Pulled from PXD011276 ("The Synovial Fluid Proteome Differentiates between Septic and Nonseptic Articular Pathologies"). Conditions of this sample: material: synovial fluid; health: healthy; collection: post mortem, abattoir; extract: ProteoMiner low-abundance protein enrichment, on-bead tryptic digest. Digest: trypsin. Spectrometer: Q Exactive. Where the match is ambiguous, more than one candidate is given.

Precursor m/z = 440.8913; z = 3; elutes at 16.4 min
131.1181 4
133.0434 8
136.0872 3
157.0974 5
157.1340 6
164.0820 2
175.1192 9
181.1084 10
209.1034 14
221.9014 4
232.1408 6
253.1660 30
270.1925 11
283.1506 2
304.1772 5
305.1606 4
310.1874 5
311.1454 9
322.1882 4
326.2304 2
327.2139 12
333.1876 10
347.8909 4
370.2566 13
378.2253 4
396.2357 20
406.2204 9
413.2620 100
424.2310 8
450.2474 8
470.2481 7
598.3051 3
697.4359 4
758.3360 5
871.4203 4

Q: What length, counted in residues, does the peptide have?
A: Length: 11 residues.

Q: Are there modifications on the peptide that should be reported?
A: Modified: yes (carbamidomethylation on C6).

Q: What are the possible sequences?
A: HAIQLC[+57.0215]QHTGR
Confidence: very high
Lower-ranked matches: none close

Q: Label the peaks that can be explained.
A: 133.04 = imm. C(cam), 175.12 = y1, 181.11 = a2, 209.10 = b2, 232.14 = y2, 304.18 = b3-H2O, 322.19 = b3, 333.19 = y3, 450.25 = b4, 470.25 = y4, 598.31 = y5, 758.34 = y6, 871.42 = y7

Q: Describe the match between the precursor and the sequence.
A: Error in ppm: +0.3 (calculated m/z 440.8912).

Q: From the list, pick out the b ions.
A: b2, b3 and b4.

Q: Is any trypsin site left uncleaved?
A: None.